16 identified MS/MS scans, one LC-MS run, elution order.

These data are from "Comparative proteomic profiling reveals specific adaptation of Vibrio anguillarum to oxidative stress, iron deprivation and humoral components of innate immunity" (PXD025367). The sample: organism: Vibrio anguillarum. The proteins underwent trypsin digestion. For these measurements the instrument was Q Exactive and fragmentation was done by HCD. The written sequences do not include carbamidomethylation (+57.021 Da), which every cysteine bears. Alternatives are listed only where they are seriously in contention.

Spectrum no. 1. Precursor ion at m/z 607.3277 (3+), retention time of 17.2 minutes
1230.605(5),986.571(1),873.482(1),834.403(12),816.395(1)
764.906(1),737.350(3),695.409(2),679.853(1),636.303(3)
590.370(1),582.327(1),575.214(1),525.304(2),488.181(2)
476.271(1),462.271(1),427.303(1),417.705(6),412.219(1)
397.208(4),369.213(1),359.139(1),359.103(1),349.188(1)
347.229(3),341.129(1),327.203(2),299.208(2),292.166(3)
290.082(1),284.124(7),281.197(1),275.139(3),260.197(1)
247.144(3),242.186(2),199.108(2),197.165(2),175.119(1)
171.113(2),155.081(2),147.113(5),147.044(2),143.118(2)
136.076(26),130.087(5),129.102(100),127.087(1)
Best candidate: YKGLKPGELPTCESLK
Probability: 99%
Elemental formula: C81H134N20O25S
Matched peaks: 129.102: y1-H2O; 130.087: y1-NH3; 136.076: imm Y; 147.113: y1; 242.186: y2-H2O; 260.197: y2; 275.139: b2-NH3; 284.124: int(PGE); 292.166: b2; 299.208: int(KGL); 341.129: int(PTC-H2O); 347.229: y3; 349.188: b3; 359.139: int(PTC); 397.208: int(PGEL); 412.219: int(KPGE); 417.705: y7(2+); 427.303: int(KGLK); 462.271: b4; 476.271: y4; 488.181: int(PTCE); 575.214: int(PTCES); 590.370: b5; 636.303: y5; 679.853: y12(2+); 737.350: y6; 764.906: y14(2+); 816.395: y7-H2O; 834.403: y7; 873.482: b8; 986.571: b9; 1230.605: y11

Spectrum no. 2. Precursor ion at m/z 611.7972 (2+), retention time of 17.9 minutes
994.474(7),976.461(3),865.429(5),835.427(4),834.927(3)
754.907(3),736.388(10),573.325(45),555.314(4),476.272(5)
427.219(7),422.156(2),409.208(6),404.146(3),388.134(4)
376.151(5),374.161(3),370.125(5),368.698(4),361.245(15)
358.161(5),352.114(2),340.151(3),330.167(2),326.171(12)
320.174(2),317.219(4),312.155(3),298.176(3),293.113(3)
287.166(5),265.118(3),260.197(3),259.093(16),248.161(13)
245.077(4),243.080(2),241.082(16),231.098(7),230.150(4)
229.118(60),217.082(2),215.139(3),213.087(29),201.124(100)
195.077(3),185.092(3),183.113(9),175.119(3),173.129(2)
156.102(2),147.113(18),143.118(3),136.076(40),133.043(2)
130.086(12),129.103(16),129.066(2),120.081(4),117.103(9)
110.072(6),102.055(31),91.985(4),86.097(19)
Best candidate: VEEEYPDLTK
Probability: 99%
Elemental formula: C54H83N11O21
Matched peaks: 86.097: imm L/I; 102.055: imm E; 129.103: y1-H2O; 130.086: y1-NH3; 136.076: imm Y; 147.113: y1; 185.092: int(PD-CO); 201.124: a2; 213.087: int(PD); 215.139: int(LT); 229.118: b2; 230.150: y2-H2O; 231.098: int(EE-CO); 241.082: int(EE-H2O); 248.161: y2; 259.093: int(EE); 265.118: int(EY-CO); 287.166: y5(2+); 293.113: int(EY); 326.171: int(PDL); 330.167: a3; 340.151: b3-H2O; 358.161: b3; 361.245: y3; 368.698: y6(2+); 370.125: int(EEE-H2O); 376.151: int(YPD); 388.134: int(EEE); 404.146: int(EEY-H2O); 422.156: int(EEY); 427.219: int(PDLT); 476.272: y4; 555.314: y5-H2O; 573.325: y5; 736.388: y6; 865.429: y7; 976.461: y8-H2O; 994.474: y8

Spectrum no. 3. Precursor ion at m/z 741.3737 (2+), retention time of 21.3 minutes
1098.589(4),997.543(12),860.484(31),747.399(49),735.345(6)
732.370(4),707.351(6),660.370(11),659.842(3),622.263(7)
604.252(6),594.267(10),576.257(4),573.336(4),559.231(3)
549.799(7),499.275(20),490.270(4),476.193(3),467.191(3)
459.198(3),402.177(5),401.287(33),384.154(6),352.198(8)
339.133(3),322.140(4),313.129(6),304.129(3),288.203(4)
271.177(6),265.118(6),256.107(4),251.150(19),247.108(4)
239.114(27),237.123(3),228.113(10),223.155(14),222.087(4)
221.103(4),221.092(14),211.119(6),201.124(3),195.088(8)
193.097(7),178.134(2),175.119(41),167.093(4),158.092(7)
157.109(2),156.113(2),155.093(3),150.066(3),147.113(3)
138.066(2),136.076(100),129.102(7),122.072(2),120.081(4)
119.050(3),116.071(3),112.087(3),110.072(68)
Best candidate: YGYTHLSSGDLLR
Probability: 99%
Elemental formula: C66H100N18O21
Matched peaks: 110.072: imm H; 112.087: imm R-NH3; 136.076: imm Y; 157.109: y1-H2O; 158.092: y1-NH3; 175.119: y1; 193.097: a2; 201.124: int(LS); 211.119: int(TH-CO); 221.092: b2; 221.103: int(TH-H2O); 223.155: int(HL-CO); 237.123: int(YT-CO); 239.114: int(TH); 247.108: int(YT-H2O); 251.150: int(HL); 265.118: int(YT); 271.177: y2-NH3; 288.203: y2; 304.129: int(GYT-H2O); 322.140: int(GYT); 352.198: int(THL); 384.154: b3; 401.287: y3; 402.177: int(YTH); 459.198: int(GYTH); 467.191: b4-H2O; 490.270: y9-H2O(2+); 499.275: y9(2+); 549.799: y10(2+); 573.336: y5; 594.267: a5; 604.252: b5-H2O; 622.263: b5; 659.842: y12(2+); 660.370: y6; 707.351: a6; 732.370: parent-H2O(2+); 735.345: b6; 747.399: y7; 860.484: y8; 997.543: y9; 1098.589: y10

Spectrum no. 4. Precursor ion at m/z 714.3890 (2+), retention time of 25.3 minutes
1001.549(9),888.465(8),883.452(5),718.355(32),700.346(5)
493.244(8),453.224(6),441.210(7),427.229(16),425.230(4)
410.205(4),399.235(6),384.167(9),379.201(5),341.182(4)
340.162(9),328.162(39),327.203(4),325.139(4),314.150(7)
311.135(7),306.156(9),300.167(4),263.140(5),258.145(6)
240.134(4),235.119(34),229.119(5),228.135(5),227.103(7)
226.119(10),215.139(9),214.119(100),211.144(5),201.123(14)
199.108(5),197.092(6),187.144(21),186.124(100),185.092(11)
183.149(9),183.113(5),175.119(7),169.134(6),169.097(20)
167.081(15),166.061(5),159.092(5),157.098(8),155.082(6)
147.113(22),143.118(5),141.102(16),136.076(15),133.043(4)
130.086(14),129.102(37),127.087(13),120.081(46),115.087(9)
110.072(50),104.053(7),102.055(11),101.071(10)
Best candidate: NVNVIGIPQNTMK
Probability: 99%
Elemental formula: C61H106N18O19S
Matched peaks: 101.071: imm Q; 104.053: imm M; 129.102: y1-H2O; 130.086: y1-NH3; 147.113: y1; 183.149: int(IP-CO); 186.124: a2; 197.092: b2-NH3; 211.144: int(IP); 214.119: b2; 226.119: int(PQ); 300.167: a3; 311.135: b3-NH3; 327.203: int(NVI); 328.162: b3; 340.162: int(PQN); 379.201: y3; 399.235: a4; 410.205: b4-NH3; 427.229: b4; 441.210: int(PQNT); 493.244: y4; 700.346: y6-H2O; 718.355: y6; 888.465: y8; 1001.549: y9

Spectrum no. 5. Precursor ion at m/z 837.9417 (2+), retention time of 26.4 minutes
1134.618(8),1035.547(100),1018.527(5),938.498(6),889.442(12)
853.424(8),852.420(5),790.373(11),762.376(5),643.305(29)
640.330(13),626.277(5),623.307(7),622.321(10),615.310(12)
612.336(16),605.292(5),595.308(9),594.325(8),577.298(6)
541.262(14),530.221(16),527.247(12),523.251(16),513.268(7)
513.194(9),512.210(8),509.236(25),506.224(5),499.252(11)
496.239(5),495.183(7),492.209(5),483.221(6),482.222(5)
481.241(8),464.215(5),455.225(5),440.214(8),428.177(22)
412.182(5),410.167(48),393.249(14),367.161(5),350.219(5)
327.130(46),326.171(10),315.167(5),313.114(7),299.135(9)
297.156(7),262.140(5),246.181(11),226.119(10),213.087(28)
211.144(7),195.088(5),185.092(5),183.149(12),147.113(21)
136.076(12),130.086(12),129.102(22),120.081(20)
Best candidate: LPDNTVPGSSSNIFVK
Probability: 99%
Elemental formula: C74H119N19O25
Matched peaks: 120.081: imm F; 129.102: y1-H2O; 130.086: y1-NH3; 147.113: y1; 183.149: a2; 211.144: b2; 246.181: y2; 297.156: int(NTV-H2O); 315.167: int(NTV); 326.171: b3; 327.130: int(PDN); 393.249: y3; 428.177: int(PDNT); 440.214: b4; 513.268: a5; 523.251: b5-H2O; 527.247: int(PDNTV); 530.221: int(PGSSSN); 541.262: b5; 612.336: a6; 622.321: b6-H2O; 623.307: b6-NH3; 640.330: b6; 938.498: y9; 1018.527: y10-NH3; 1035.547: y10; 1134.618: y11

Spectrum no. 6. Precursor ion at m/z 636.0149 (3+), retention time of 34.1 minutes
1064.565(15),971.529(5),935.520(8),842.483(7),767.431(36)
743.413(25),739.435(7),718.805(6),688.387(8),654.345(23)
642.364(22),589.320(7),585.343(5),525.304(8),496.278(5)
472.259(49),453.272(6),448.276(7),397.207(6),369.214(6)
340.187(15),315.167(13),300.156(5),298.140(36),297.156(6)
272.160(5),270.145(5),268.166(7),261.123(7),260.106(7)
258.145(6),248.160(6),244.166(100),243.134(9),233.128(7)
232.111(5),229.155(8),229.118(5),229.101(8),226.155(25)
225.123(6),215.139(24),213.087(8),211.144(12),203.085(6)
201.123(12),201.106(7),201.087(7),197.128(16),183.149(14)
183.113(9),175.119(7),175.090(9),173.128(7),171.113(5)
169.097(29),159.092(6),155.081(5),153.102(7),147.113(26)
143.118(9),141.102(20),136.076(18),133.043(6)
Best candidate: KGEPIEIPAEVTGLPMPK
Probability: 90%
Elemental formula: C86H144N20O26S
Matched peaks: 143.118: int(GL-CO); 147.113: y1; 169.097: b2-NH3; 171.113: int(GL); 173.128: int(VT-CO); 183.113: int(VT-H2O); 183.149: int(PI-CO); 201.087: int(AE); 201.106: int(PM-CO); 201.123: int(VT); 211.144: int(PI); 215.139: int(IE-CO); 225.123: int(IE-H2O); 226.155: y2-H2O; 229.101: int(PM); 229.118: int(EV); 243.134: int(IE); 244.166: y2; 258.145: int(VTG); 268.166: int(GLP); 272.160: int(TGL); 297.156: b3-H2O; 298.140: b3-NH3; 300.156: int(AEV); 315.167: b3; 340.187: int(EPI); 369.214: int(TGLP); 397.207: int(GEPI); 453.272: int(PIEI); 472.259: y4; 525.304: b5; 585.343: y5; 642.364: y6; 654.345: b6; 739.435: a7; 743.413: y7; 767.431: b7; 842.483: y8; 935.520: b9; 971.529: y9; 1064.565: b10

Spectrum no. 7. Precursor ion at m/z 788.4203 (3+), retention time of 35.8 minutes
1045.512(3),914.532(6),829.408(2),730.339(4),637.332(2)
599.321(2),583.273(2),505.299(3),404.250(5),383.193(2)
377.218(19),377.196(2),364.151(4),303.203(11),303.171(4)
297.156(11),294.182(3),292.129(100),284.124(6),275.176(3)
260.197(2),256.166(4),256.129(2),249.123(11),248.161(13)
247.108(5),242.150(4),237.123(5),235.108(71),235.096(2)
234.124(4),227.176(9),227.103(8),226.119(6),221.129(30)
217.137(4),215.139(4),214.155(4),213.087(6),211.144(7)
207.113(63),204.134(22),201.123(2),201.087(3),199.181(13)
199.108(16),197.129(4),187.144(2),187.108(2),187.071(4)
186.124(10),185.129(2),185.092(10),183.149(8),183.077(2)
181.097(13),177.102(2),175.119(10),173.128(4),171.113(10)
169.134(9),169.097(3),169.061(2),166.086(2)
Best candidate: YAGLPTLGFTHYQPAQLTTVGK
Probability: 90%
Elemental formula: C110H167N27O31
Matched peaks: 169.097: int(PA); 171.113: int(GL); 173.128: int(TV-CO); 181.097: int(PT-H2O); 183.149: int(LP-CO); 186.124: y2-H2O; 187.108: y2-NH3; 187.144: int(TL-CO); 197.129: int(TL-H2O); 199.108: int(PT); 201.123: int(TV); 204.134: y2; 207.113: a2; 211.144: int(LP); 214.155: int(QL-CO); 215.139: int(TL); 226.119: int(QP); 235.108: b2; 242.150: int(QL); 292.129: b3; 297.156: int(QPA); 303.203: y3; 404.250: y4; 505.299: y5; 914.532: y9
Probably co-isolated: TFDPEGVVFYGDTK, charge 2, m/z 787.87; its peaks: 248.161: y2; 249.123: b2; 364.151: b3; 583.273: y5; 730.339: y6; 829.408: y7

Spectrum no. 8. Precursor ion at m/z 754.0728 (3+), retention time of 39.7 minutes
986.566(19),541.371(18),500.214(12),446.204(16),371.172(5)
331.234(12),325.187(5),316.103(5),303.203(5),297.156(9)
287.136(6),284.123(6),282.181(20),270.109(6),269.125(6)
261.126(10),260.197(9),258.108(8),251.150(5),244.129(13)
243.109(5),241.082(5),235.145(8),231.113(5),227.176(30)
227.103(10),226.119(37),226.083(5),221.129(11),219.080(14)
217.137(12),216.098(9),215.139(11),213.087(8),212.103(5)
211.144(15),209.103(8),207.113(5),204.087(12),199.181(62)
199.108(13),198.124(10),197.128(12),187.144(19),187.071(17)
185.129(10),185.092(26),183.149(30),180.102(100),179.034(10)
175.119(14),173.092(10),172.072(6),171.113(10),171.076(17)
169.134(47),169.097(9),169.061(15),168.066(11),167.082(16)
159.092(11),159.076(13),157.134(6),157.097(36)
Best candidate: IIANTAGNQEYVPSFNPIALK
Probability: 90%
Elemental formula: C103H162N26O31
Matched peaks: 199.181: a2; 227.176: b2; 260.197: y2; 331.234: y3; 541.371: y5; 986.566: y9

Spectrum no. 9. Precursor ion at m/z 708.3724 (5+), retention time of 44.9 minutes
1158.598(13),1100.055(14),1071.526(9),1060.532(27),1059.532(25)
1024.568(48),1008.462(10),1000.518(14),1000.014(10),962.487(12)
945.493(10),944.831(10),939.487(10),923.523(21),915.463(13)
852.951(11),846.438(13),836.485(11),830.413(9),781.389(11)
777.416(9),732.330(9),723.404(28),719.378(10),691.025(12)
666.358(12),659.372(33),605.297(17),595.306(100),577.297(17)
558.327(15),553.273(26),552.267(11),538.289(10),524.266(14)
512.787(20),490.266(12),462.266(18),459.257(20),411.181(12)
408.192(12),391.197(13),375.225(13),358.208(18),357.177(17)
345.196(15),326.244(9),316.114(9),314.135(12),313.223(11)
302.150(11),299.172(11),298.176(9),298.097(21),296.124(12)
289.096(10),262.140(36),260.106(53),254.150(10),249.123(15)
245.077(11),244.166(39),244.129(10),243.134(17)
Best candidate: MAGLGLYGHYVRPHVGTYLDEAITSIKGYLDK
Probability: 90%
Elemental formula: C162H249N41O46S
Matched peaks: 244.129: y2-H2O; 260.106: b3; 262.140: y2; 299.172: int(AGLG); 316.114: int(DEA); 375.225: y3; 391.197: int(GLYG); 462.266: y8(2+); 512.787: y9(2+); 538.289: y4; 577.297: y5-H2O; 595.306: y5; 723.404: y6; 836.485: y7; 846.438: b16-NH3(2+); 915.463: y16(2+); 923.523: y8; 944.831: y25(3+); 1024.568: y9

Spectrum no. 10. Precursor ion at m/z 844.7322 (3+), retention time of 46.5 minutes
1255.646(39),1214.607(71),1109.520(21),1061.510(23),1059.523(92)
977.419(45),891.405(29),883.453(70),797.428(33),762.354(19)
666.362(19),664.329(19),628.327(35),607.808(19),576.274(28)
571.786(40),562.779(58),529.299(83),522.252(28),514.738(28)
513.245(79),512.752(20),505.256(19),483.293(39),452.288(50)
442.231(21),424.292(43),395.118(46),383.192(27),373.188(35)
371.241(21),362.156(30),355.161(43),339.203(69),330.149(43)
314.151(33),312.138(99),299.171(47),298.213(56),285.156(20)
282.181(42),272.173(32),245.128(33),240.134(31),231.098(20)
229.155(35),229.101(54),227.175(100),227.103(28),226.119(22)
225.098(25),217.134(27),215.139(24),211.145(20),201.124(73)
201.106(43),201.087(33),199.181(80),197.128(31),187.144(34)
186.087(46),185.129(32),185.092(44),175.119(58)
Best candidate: SLNPPMFSSPFHMPSIWGQSER
Probability: 90%
Elemental formula: C114H166N30O32S2
Matched peaks: 175.119: y1; 201.124: b2; 373.188: y3-H2O; 576.274: y5; 762.354: y6; 1059.523: y9; 1109.520: y19(2+)

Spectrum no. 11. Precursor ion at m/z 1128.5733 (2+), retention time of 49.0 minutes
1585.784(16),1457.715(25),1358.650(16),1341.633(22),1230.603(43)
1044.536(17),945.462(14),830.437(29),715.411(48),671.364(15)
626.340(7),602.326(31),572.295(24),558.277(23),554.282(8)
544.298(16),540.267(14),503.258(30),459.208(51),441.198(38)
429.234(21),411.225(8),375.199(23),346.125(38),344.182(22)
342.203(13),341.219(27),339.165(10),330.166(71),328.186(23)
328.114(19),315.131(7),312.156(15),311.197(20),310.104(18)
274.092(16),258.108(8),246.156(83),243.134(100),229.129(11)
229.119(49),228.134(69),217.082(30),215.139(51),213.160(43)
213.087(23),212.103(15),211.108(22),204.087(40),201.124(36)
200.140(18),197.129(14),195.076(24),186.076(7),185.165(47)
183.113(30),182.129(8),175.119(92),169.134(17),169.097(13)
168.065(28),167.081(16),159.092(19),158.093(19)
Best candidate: LETDLVQVQGEVDDIVQEAR
Probability: 99%
Elemental formula: C95H158N26O37
Matched peaks: 158.093: y1-NH3; 175.119: y1; 185.165: int(LV-CO); 200.140: int(VQ-CO); 201.124: int(DL-CO); 213.160: int(LV); 215.139: a2; 217.082: int(TD); 228.134: int(VQ); 229.119: int(DL); 229.129: y2-NH3; 243.134: b2; 246.156: y2; 258.108: int(QE); 312.156: int(TDL-H2O); 315.131: int(QGE); 328.114: int(ETD-H2O); 328.186: int(DLV); 330.166: int(TDL); 341.219: int(LVQ); 344.182: b3; 346.125: int(ETD); 375.199: y3; 429.234: int(TDLV); 441.198: b4-H2O; 459.208: b4; 503.258: y4; 544.298: a5; 554.282: b5-H2O; 572.295: b5; 602.326: y5; 671.364: b6; 715.411: y6; 830.437: y7; 945.462: y8; 1044.536: y9; 1230.603: y11; 1341.633: y12-NH3; 1358.650: y12; 1457.715: y13; 1585.784: y14

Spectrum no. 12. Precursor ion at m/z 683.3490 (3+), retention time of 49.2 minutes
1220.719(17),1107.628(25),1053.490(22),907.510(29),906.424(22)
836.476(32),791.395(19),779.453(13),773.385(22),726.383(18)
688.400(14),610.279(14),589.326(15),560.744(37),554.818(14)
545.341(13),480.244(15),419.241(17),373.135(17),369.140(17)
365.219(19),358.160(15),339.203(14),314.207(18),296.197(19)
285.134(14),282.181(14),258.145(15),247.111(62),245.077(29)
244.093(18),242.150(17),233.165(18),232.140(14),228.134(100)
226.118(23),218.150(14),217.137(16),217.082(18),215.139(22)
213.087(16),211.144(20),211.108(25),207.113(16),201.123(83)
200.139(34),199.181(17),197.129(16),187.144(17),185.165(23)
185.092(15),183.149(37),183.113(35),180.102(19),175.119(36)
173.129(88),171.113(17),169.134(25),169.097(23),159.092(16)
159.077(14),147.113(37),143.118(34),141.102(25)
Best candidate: APIYTGTSPITGYFVDFAK
Probability: 90%
Elemental formula: C98H142N20O28
Matched peaks: 141.102: a2; 147.113: y1; 169.097: b2; 183.113: y3(2+); 200.139: y2-H2O; 201.123: y2-NH3; 218.150: y2; 282.181: b3; 365.219: y3; 480.244: y4; 726.383: y6; 773.385: b8-H2O; 791.395: b8
Probably co-isolated: INIQDEILSLAGPHSIIGR, charge 3, m/z 682.72; its peaks: 175.119: y1; 228.134: b2; 232.140: y2; 545.341: y5; 779.453: y7; 836.476: y8; 907.510: y9; 1107.628: y11; 1220.719: y12

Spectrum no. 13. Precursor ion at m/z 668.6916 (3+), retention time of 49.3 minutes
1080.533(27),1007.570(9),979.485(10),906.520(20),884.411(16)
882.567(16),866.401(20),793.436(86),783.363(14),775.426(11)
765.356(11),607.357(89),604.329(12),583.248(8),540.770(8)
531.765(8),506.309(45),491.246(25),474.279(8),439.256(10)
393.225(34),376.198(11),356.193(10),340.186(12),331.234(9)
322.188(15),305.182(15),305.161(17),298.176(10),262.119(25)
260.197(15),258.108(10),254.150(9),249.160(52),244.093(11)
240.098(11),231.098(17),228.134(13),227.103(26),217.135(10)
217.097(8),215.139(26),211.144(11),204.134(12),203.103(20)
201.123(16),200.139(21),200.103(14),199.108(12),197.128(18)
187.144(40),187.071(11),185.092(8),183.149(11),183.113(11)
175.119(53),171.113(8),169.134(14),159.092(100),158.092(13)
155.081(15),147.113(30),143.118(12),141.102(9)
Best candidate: TENTHSLTLTLWTLAFR
Probability: 99%
Elemental formula: C91H142N24O27
Matched peaks: 158.092: y1-NH3; 159.092: imm W; 175.119: y1; 183.113: int(SL-H2O); 187.144: int(LT-CO); 197.128: int(LT-H2O); 201.123: int(SL); 203.103: a2; 215.139: int(LT); 231.098: b2; 244.093: int(EN); 305.161: y2-NH3; 322.188: y2; 376.198: y3-NH3; 393.225: y3; 506.309: y4; 540.770: b10-H2O(2+); 583.248: b5; 607.357: y5; 765.356: b7-H2O; 775.426: y6-H2O; 783.363: b7; 793.436: y6; 866.401: b8-H2O; 884.411: b8; 906.520: y7; 979.485: b9-H2O; 1007.570: y8; 1080.533: b10-H2O

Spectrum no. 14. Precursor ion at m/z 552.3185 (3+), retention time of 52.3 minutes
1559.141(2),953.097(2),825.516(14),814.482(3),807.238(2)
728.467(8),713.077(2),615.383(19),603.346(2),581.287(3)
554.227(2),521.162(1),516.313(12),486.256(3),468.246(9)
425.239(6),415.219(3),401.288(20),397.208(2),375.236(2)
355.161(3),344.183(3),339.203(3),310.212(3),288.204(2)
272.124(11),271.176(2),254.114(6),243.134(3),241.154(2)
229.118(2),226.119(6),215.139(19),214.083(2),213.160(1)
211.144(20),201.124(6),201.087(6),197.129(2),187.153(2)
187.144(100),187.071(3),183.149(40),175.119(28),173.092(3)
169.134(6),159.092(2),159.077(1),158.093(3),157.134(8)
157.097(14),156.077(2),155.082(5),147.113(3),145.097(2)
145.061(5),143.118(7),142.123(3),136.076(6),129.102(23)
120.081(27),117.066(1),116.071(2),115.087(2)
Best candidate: TIEAAISGSPLVDLLR
Probability: 99%
Elemental formula: C73H127N19O24
Matched peaks: 117.066: int(SG-CO); 145.061: int(SG); 158.093: y1-NH3; 173.092: int(EA-CO); 175.119: y1; 183.149: int(PL-CO); 187.144: a2; 197.129: b2-H2O; 201.087: int(EA); 201.124: int(IS); 211.144: int(PL); 213.160: int(LV); 215.139: b2; 229.118: int(DL); 243.134: int(IE); 254.114: int(EAA-H2O); 271.176: y2-NH3; 272.124: int(EAA); 288.204: y2; 310.212: int(PLV); 344.183: b3; 397.208: b4-H2O; 401.288: y3; 415.219: b4; 425.239: int(PLVD); 468.246: b5-H2O; 486.256: b5; 516.313: y4; 615.383: y5; 728.467: y6; 825.516: y7

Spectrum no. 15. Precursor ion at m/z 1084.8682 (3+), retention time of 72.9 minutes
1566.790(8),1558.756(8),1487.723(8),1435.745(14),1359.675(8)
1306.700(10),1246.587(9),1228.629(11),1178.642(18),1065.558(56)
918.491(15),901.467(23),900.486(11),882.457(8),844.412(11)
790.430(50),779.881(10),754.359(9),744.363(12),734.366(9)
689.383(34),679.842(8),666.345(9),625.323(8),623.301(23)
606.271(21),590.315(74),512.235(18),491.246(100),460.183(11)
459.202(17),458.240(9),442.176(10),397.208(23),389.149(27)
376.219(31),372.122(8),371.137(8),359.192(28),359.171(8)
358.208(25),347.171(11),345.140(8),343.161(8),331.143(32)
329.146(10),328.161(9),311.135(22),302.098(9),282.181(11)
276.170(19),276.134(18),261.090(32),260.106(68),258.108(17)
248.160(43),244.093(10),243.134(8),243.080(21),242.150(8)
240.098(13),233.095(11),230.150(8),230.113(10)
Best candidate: MEAQFKPLADDLQAQMEQLFQTVVDQTK
Probability: 85%
Next best: MEQAFKPLADDLQAQMEQLFQTVVDQTK (10%)
Elemental formula: C142H226N36O47S2
Matched peaks (best match): 230.113: int(QT); 230.150: y2-H2O; 233.095: a2; 240.098: int(EQ-H2O); 242.150: int(LQ); 243.080: b2-H2O; 244.093: int(DQ); 248.160: y2; 258.108: int(EQ); 260.106: int(QM); 261.090: b2; 276.134: int(QF); 276.170: int(FK); 282.181: int(PLA); 302.098: int(ADD); 311.135: int(EAQ-H2O); 328.161: int(QAQ); 329.146: int(EAQ); 331.143: int(AQM); 343.161: int(VDQ); 345.140: int(DQT); 347.171: int(AQF); 358.208: y3-H2O; 359.171: b6-H2O(2+); 359.192: y3-NH3; 371.137: int(QME-H2O); 376.219: y3; 389.149: int(QME); 397.208: int(PLAD); 442.176: b4-H2O; 459.202: int(QAQM); 460.183: b4; 491.246: y4; 512.235: int(PLADD); 590.315: y5; 625.323: int(PLADDL); 689.383: y6; 744.363: b13(2+); 779.881: b14(2+); 790.430: y7; 900.486: y8-H2O; 901.467: y8-NH3; 918.491: y8; 1065.558: y9; 1178.642: y10; 1246.587: b11; 1306.700: y11; 1435.745: y12; 1487.723: b13; 1558.756: b14; 1566.790: y13

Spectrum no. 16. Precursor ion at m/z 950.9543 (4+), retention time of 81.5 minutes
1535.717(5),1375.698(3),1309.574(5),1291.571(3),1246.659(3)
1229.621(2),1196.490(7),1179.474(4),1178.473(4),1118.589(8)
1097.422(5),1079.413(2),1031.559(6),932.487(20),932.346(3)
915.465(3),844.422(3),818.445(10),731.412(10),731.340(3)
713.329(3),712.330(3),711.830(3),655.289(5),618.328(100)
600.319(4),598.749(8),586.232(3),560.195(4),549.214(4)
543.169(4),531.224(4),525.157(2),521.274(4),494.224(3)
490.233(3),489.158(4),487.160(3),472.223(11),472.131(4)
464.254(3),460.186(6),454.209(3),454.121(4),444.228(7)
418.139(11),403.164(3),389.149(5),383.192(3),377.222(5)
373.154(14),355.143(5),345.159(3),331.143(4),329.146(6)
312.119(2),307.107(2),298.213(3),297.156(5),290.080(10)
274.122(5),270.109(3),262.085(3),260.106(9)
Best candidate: GSDNDASMTAFVLIAMQEASLLCEQSVNSLPGSMVK
Probability: 90%
Elemental formula: C159H262N42O57S4
Matched peaks: 260.106: int(MQ); 262.085: int(CE-CO); 274.122: int(LC); 290.080: int(CE); 298.213: int(LIA); 329.146: int(QEA); 331.143: int(AMQ); 373.154: int(PGSM); 377.222: y3; 389.149: int(MQE); 403.164: int(LCE); 418.139: int(CEQ); 444.228: int(IAMQ); 460.186: int(AMQE); 464.254: y4; 472.131: b5-NH3; 472.223: int(PGSMV); 489.158: b5; 521.274: y5; 531.224: int(LCEQ); 543.169: b6-NH3; 560.195: b6; 600.319: y6-H2O; 618.328: y6; 731.412: y7; 818.445: y8; 915.465: y9-NH3; 932.346: b10-H2O; 932.487: y9; 1031.559: y10; 1079.413: b11-H2O; 1097.422: b11; 1118.589: y11; 1178.473: b12-H2O; 1179.474: b12-NH3; 1196.490: b12; 1229.621: y12-NH3; 1291.571: b13-H2O; 1309.574: b13; 1375.698: y13; 1535.717: y14